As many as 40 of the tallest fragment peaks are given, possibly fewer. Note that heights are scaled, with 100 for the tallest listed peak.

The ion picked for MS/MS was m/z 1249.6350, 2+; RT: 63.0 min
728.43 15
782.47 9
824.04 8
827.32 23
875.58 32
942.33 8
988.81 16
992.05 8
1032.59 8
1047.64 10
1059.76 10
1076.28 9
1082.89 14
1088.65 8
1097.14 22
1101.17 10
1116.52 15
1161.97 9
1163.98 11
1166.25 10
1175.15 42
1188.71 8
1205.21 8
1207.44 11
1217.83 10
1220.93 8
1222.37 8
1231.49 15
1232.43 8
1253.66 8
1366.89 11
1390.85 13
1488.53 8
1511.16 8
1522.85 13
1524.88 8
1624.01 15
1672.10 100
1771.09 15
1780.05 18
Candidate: VVEAEAEVPLAMAEALREGNIGVM, probability 90%
Elemental formula: C107H180N28O36S2
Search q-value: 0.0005
Source protein: Flotillin-like protein FloA (floA, P54466)
Neutral mass: 2497.255 Da
Specificity: one end was not made by the enzyme
Order not shown by the fragments: V1-E7, P9-A11, M12-A13, E18-V23
Ions assigned:
728.43 15 b7
782.47 9 ?
824.04 8 ?
827.32 23 ?
875.58 32 y8
942.33 8 ?
988.81 16 y9
992.05 8 ?
1032.59 8 ?
1047.64 10 ?
1059.76 10 y10
1076.28 9 ?
1082.89 14 ?
1088.65 8 ?
1097.14 22 ?
1101.17 10 ?
1116.52 15 ?
1161.97 9 ?
1163.98 11 ?
1166.25 10 ?
1175.15 42 b23++
1188.71 8 y11
1205.21 8 ?
1207.44 11 ?
1217.83 10 ?
1220.93 8 ?
1222.37 8 ?
1231.49 15 ?
1232.43 8 ?
1253.66 8 ?
1366.89 11 ?
1390.85 13 y13
1488.53 8 ?
1511.16 8 ?
1522.85 13 ?
1524.88 8 ?
1624.01 15 b16
1672.10 100 y16
1771.09 15 y17
1780.05 18 b17

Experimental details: Origin (species): Bacillus subtilis subsp. subtilis str. 168. Sample details: strain: 168 trp+; material: cells (intracellular proteins); extract: Lys-C digest; method: LTQ Orbitrap Elite, CID. The spectra were recorded with CID fragmentation. Expect fragment mass errors of up to 0.5 m/z.